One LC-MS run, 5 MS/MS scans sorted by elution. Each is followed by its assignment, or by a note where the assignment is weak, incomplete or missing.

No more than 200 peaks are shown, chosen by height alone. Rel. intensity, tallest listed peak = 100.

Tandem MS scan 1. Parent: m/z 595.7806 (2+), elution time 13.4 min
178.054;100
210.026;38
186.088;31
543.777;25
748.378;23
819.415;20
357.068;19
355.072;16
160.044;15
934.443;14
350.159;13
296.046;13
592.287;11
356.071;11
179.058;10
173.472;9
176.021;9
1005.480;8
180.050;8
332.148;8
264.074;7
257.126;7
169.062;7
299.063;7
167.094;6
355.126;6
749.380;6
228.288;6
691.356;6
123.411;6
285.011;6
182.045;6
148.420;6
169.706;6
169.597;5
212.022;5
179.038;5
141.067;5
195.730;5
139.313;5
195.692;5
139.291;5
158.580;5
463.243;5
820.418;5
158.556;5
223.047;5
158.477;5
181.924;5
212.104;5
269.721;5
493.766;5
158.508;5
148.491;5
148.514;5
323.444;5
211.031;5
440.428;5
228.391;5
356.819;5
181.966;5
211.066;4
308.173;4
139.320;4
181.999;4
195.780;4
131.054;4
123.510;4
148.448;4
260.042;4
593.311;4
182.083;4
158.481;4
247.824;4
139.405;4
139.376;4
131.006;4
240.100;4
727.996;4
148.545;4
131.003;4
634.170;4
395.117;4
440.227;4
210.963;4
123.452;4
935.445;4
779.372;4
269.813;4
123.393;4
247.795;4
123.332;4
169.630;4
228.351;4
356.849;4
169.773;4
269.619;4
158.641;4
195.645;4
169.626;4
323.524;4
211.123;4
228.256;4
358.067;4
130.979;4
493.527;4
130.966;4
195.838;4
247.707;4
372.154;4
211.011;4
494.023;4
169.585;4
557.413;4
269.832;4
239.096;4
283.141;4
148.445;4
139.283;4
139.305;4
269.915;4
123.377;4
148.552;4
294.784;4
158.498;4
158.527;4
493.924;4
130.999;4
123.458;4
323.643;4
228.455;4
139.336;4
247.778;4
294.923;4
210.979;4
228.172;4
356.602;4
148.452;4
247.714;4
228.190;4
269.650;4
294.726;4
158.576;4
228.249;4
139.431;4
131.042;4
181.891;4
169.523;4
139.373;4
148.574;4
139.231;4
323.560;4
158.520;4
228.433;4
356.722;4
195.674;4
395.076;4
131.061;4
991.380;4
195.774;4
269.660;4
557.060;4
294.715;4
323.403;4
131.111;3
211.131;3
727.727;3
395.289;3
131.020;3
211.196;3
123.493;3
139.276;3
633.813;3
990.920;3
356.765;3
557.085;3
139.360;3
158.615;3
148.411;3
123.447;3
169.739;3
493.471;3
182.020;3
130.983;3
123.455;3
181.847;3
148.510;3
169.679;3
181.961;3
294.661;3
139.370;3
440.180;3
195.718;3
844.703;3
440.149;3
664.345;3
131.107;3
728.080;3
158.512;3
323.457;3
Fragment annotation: 350.159 [y2 +H[+57.0215]H], 463.243 [y3 +I], 592.287 [y4 +E], 691.356 [y5 +V], 748.378 [y6 +G], 819.415 [y7 +A], 934.443 [y8 +D], 1005.480 [y9 +A], 186.088 [b2 +AN], 257.126 [b3 +A], 372.154 [b4 +D], 332.148 [y2-18], 169.062 [b2-17], 240.100 [b3-17], 355.126 [b4-17], 749.380 [y6 13C], 820.418 [y7 13C], 935.445 [y8 13C]
Hits:
1) ANADAGVEIH[+57.0215]H - low, 40%
2) ANADAGVEIHH[+57.0215] - very low, 35%
3) none of these - very low, 25%
These differ only in where the modification sits.

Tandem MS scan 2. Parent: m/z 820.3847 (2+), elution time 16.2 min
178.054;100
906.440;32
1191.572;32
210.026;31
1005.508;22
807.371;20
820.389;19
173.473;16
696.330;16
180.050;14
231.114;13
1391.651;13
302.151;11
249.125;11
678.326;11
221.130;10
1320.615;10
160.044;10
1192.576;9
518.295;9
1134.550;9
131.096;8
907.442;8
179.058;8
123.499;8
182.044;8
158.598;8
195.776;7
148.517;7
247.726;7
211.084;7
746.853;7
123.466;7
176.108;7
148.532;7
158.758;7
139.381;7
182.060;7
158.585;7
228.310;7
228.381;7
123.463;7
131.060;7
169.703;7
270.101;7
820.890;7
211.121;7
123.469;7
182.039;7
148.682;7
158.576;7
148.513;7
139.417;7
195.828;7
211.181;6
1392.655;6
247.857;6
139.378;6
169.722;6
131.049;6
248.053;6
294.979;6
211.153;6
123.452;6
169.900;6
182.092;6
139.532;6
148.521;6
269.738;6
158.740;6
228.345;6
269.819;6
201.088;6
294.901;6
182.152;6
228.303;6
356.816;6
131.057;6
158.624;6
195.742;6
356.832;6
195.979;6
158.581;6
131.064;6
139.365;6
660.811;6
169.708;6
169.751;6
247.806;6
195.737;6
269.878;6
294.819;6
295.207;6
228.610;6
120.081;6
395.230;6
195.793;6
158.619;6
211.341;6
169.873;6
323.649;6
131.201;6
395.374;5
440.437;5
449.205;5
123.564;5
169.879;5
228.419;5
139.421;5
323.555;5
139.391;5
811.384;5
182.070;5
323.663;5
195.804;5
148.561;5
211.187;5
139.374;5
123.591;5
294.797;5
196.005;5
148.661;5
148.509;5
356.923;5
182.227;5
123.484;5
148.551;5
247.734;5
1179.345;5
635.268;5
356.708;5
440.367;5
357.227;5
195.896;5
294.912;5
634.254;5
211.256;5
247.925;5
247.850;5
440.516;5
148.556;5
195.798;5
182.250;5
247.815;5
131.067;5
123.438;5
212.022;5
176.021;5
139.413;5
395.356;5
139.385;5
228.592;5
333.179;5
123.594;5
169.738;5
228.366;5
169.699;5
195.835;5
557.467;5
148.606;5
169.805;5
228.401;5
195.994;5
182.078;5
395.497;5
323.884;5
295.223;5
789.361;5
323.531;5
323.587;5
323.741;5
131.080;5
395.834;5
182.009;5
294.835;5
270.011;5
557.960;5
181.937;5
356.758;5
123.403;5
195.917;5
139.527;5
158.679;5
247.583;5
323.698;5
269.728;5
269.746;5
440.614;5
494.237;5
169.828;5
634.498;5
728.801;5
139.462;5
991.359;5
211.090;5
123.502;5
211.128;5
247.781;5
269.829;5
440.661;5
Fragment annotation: 333.179 [y3 +GEK], 518.295 [y4 +K[+57.0215]], 678.326 [y5 +C[+57.0215]], 807.371 [y6 +E], 906.440 [y7 +V], 1005.508 [y8 +V], 1134.550 [y9 +E], 1191.572 [y10 +G], 1320.615 [y11 +E], 660.811 [y11^2+], 1391.651 [y12 +A], 696.330 [y12^2+], 746.853 [y13^2+ +T], 249.125 [b2 +FT], 449.205 [b4 +AE], 635.268 [b6 +GE], 789.361 [y6-18], 231.114 [b2-18], 302.151 [b3-18], 221.130 [a2], 811.384 [precursor-18^2+], 820.389 [precursor^2+], 120.081 [imm(F)], 820.890 [precursor^2+ 13C], 907.442 [y7 13C], 1192.576 [y10 13C], 1392.655 [y12 13C]
Hits:
1) FTAEGEVVEC[+57.0215]K[+57.0215]GEK - low, 40%
2) FTAEGEVVEC[+57.0215]KGE[+57.0215]K - very low, 30%
3) none of these - very low, 30%
These differ only in where the modification sits.

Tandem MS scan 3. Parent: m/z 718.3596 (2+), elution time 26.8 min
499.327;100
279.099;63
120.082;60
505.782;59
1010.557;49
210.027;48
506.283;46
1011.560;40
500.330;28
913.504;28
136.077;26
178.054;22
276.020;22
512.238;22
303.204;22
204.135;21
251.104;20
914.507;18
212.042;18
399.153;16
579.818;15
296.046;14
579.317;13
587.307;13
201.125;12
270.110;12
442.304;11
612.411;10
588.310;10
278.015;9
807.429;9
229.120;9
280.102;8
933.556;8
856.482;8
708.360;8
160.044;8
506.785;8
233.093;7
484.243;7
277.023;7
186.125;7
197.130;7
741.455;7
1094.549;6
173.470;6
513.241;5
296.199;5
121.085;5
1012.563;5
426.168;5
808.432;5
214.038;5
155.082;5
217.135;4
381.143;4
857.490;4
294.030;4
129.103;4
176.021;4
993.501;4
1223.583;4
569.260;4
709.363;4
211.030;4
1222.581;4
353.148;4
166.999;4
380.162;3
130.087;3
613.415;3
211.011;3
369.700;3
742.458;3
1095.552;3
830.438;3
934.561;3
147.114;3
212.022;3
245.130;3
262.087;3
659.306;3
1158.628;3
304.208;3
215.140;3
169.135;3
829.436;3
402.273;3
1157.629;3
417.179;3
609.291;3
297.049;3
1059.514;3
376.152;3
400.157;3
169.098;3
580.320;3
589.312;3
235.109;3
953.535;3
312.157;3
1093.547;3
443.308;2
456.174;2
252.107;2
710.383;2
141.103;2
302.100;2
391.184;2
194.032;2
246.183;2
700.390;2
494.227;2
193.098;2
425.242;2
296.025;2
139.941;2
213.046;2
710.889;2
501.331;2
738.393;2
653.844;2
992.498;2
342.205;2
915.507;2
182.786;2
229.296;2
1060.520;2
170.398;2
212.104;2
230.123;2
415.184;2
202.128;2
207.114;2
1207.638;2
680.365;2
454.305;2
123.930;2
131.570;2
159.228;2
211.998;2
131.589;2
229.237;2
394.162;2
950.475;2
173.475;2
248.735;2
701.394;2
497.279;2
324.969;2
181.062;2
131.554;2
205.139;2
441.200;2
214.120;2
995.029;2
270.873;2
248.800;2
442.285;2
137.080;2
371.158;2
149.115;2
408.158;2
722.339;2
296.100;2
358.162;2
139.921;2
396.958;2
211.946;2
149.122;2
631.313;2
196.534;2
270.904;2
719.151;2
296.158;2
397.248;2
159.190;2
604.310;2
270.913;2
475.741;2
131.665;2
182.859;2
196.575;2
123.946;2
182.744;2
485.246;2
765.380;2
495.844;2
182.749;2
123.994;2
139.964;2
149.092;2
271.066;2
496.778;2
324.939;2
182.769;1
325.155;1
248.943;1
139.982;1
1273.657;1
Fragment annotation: no assignments
Hits: no peptide assigned

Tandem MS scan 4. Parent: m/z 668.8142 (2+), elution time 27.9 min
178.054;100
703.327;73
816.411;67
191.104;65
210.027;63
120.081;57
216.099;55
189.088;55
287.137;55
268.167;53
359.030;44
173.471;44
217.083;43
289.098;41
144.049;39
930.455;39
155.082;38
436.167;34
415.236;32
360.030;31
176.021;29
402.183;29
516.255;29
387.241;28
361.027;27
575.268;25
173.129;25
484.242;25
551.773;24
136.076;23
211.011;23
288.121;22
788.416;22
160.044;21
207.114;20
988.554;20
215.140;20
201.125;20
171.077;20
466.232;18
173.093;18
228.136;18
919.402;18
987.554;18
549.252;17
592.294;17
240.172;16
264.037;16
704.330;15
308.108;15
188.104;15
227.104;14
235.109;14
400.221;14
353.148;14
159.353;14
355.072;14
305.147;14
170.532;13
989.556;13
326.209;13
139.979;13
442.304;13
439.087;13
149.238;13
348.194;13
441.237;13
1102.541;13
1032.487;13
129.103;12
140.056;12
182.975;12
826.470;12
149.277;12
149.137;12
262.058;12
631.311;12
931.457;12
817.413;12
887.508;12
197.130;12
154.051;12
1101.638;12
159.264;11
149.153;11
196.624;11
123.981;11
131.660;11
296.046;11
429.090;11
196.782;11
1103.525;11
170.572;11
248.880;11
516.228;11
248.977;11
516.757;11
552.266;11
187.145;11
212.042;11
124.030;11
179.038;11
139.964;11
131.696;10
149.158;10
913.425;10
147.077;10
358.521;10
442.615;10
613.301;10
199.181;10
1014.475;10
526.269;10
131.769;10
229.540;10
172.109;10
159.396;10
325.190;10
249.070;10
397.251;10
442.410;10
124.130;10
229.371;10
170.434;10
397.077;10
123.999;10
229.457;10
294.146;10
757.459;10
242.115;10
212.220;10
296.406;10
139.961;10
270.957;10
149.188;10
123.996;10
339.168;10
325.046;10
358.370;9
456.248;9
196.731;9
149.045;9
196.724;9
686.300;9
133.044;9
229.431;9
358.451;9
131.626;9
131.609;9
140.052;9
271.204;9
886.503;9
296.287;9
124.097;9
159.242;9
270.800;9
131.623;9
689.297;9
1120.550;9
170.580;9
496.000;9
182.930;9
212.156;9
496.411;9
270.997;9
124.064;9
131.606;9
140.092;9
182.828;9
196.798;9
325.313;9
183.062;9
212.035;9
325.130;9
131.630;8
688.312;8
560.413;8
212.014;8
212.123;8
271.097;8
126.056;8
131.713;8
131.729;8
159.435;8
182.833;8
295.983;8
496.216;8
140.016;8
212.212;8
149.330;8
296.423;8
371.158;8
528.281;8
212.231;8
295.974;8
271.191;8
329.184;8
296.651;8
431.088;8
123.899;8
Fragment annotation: 191.104 [y2 +TA], 305.147 [y3 +N], 1120.550 [y10], 217.083 [b2 +SE], 371.158 [b4 +PG], 484.242 [b5 +L], 631.311 [b6 +F], 919.402 [b8 +C[+57.0215]Q], 1032.487 [b9 +I], 173.093 [y2-18], 287.137 [y3-18], 288.121 [y3-17], 400.221 [y4-18], 528.281 [y5-18], 688.312 [y6-18], 689.297 [y6-17], 1102.541 [y10-18], 1103.525 [y10-17], 353.148 [b4-18], 466.232 [b5-18], 613.301 [b6-18], 1014.475 [b9-18], 189.088 [a2], 456.248 [a5], 268.167 [PGL internal], 329.184 [INT internal], 402.183 [C[+57.0215]QI internal], 415.236 [PGLF internal], 436.167 [FC[+57.0215]Q internal], 516.228 [C[+57.0215]QIN internal], 549.252 [LFC[+57.0215]Q internal], 575.268 [PGLFC[+57.0215] internal], 703.327 [PGLFC[+57.0215]Q internal], 120.081 [imm(F)], 133.044 [imm(C(cam))], 704.330 [PGLFC[+57.0215]Q internal 13C]
Hits:
1) SEPGLFC[+57.0215]QINTA - high, 99%

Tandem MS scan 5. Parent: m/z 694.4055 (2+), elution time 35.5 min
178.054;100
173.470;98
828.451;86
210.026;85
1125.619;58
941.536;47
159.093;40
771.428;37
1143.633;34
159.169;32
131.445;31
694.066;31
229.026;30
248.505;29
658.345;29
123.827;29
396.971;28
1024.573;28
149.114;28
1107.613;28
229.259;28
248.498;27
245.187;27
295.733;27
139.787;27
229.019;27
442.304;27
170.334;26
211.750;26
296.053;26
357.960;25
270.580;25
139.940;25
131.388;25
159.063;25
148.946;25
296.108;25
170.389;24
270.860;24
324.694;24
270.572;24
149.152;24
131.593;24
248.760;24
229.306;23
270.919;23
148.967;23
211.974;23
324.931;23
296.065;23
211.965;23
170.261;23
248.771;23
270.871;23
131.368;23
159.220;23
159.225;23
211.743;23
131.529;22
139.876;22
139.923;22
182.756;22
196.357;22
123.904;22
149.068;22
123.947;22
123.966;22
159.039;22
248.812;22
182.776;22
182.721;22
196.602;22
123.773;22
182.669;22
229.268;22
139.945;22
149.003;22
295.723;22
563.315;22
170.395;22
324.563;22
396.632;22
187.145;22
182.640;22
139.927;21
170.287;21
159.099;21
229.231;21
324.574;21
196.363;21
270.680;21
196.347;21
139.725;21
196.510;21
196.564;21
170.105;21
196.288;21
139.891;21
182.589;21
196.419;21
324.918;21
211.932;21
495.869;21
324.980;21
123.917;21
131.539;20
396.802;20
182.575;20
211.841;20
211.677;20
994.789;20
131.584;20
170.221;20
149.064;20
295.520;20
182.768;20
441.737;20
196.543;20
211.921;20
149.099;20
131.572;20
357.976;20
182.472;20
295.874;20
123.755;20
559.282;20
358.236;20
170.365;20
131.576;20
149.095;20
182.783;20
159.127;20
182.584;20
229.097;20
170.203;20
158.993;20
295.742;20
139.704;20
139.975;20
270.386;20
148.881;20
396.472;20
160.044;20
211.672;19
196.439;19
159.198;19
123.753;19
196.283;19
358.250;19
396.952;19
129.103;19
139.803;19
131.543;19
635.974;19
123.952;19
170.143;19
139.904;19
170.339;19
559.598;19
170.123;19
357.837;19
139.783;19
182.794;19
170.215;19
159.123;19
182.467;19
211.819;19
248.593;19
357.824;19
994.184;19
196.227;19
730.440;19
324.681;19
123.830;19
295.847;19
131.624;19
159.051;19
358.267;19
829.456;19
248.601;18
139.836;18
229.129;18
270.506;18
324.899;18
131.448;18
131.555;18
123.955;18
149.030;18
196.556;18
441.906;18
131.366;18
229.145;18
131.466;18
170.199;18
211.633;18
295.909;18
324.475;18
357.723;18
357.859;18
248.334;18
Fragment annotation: 245.187 [y2 +II], 658.345 [b6], 771.428 [b7 +L], 828.451 [b8 +G], 941.536 [b9 +L], 1143.633 [b11 +TT], 1024.573 [b10-18], 1125.619 [b11-18], 563.315 [b11-18^2+], 829.456 [b8 13C]
Hits:
1) SKVDDILGLTTII - medium, 75%
2) none of these - very low, 25%

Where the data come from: The sample is from Candidatus Kuenenia stuttgartensis. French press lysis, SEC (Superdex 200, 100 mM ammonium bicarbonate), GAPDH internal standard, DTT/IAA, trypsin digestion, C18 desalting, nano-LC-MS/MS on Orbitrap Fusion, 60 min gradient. The peptides result from digestion with trypsin. Which instrument and fragmentation? Orbitrap Fusion and HCD.